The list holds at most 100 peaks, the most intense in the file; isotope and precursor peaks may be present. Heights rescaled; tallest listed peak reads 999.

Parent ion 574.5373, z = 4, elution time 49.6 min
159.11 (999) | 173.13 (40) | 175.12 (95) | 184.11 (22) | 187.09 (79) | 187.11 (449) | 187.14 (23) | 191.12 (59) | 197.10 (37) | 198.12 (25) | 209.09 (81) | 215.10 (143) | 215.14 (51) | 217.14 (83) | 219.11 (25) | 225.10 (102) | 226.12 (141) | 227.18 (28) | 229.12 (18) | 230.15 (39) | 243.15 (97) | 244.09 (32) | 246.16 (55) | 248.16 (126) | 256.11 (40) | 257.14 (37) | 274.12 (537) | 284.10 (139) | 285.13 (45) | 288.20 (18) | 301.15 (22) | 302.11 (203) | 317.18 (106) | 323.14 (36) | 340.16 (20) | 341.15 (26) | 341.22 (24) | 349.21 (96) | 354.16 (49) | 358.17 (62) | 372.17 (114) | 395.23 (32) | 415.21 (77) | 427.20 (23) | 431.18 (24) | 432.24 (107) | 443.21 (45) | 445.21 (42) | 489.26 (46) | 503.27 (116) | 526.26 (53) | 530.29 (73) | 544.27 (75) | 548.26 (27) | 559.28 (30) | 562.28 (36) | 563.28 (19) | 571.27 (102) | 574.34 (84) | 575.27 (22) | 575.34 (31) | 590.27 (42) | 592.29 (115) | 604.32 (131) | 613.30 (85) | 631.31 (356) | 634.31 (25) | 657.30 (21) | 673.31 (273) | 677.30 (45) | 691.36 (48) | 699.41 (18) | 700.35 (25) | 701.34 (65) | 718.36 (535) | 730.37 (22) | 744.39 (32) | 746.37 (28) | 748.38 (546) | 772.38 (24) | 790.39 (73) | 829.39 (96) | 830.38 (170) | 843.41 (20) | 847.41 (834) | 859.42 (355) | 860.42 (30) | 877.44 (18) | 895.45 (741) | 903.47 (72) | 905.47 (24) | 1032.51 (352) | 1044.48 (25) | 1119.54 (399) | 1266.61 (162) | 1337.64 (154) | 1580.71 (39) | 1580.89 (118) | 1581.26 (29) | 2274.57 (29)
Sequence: SVNKDSIDVAFSHFGVNETTK, probability 99%
Intensity explained: 53%
Bond coverage: 16 of 20
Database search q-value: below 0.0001
Species: Schistosoma mansoni
Measured neutral mass: 2294.120 Da
Order not shown by the fragments: S1-V2, K4-D5, N17-E18, T20-K21
Fragment ions:
a2 159.11
y8 895.45
y7 748.38
b2 187.11
y10 1119.54
b6 631.31
b8 859.42
y9 1032.51
y11 1266.61
y12 1337.64
internal DV 215.10
y2 248.16
y5 592.29
internal FSH 372.17
internal SH 225.10
internal NK 243.15
y3 349.21
b6-H2O 613.30
b5 544.27
internal NKD 358.17
internal AF-CO 191.12
b5-H2O 526.26
internal FSH-H2O 354.16
y6 691.36
internal AFSH 443.21
internal HF 285.13
internal NKDS 445.21
y2-H2O 230.15
internal HF-CO 257.14
internal SH-CO 197.10
b7 744.39
internal NE 244.09
b8 13C 860.42
internal AF 219.11
internal DSID 431.18
b3 301.15
y7-H2O 730.37
internal ID 229.12
y8-H2O 877.44
Further peaks fit a co-eluting peptide: MIILEVC(+57.02)NR (2+, m/z 574.30): y1 175.12, y4 548.26, y5 677.30, b6 699.41, y6 790.39, y7 903.47

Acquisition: Origin (species): Schistosoma mansoni. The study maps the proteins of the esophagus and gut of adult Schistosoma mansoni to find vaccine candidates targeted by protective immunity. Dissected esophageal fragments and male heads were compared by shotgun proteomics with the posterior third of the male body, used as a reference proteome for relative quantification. Recorded for this sample: material: esophageal fragment; time: adult, 45 days after mouse infection. Protease for the digest: trypsin.